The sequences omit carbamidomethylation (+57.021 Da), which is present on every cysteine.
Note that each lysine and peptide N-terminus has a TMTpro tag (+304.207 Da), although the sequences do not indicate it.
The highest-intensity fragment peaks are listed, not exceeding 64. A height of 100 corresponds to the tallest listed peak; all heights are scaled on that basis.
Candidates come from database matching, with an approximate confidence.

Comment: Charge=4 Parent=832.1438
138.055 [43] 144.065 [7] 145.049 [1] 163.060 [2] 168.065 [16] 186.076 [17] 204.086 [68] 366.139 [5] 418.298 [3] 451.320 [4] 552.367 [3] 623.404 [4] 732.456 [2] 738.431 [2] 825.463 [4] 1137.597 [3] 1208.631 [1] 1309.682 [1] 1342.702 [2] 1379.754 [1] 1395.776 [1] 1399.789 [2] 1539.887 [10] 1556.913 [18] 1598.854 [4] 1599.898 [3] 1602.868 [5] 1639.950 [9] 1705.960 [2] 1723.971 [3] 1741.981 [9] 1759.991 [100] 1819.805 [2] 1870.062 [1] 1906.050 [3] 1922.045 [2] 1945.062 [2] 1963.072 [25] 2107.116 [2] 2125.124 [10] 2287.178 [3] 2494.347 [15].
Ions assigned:
138.055 → HexNAc fragment oxonium
144.065 → HexNAc fragment oxonium
168.065 → HexNAc-2H2O oxonium
186.076 → HexNAc-H2O oxonium
204.086 → HexNAc oxonium
366.139 → HexHexNAc oxonium
418.298 → b1
451.320 → y1
552.367 → y2
623.404 → y3
732.456 → b4
738.431 → y4
825.463 → y5
1556.913 → Y0
1759.991 → Y1
1906.050 → Y1+Fuc
1963.072 → Y2
2125.124 → Y3
2287.178 → Y4
Assignment: ITN[Glycan:HexNAc4Hex5Fuc1]VSDATK
Confidence: fairly confident
Formula: C123[13C]14H231N17[15N]4O71; Precursor error: -0.0 ppm; Bonds covered: 6 of 8; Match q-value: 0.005

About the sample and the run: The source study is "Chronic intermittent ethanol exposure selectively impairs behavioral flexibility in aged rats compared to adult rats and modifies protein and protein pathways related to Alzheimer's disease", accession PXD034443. The sample material stems from Rattus norvegicus. Sample conditions: material: hippocampus; time: aged (70 weeks old at start); tmt mix: ethanol gavage and water gavage rats; fraction: 1. Protease for the digest: trypsin. Data acquired on Q Exactive HF.